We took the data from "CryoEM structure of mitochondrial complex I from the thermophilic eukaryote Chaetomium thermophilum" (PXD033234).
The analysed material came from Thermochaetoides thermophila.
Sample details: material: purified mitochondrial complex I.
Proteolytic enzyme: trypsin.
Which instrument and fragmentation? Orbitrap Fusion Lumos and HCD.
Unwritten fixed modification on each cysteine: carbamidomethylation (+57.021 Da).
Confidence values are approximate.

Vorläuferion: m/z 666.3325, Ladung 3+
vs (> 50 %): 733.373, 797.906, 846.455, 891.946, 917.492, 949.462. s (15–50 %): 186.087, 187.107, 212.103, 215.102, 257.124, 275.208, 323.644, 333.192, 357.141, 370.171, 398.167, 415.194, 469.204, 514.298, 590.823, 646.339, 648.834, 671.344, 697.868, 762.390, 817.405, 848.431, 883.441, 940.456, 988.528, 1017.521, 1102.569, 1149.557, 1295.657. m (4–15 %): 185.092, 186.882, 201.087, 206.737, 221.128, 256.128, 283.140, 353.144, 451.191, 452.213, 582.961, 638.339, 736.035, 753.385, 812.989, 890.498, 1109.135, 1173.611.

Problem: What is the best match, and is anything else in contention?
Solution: {"VDSTAEVDEVYRETQKK": "very high"}

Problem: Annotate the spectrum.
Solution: 891.946 y15++; 797.906 y13++; 949.462 y16++; 215.102 b2+; 762.390 y12++; 187.107 a2+; 848.431 y14++; 940.456 y16-H2O++; 1295.657 y10+; 697.868 y11++; 883.441 y15-NH3++; 275.208 y2+; 590.823 y9++; 753.385 y12-H2O++

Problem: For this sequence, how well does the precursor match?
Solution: Computed m/z 666.3322, giving +0.4 ppm error.

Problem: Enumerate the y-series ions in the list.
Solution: y2, y9, y10, y11, y12, y13, y14, y15 and y16.

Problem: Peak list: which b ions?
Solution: b2.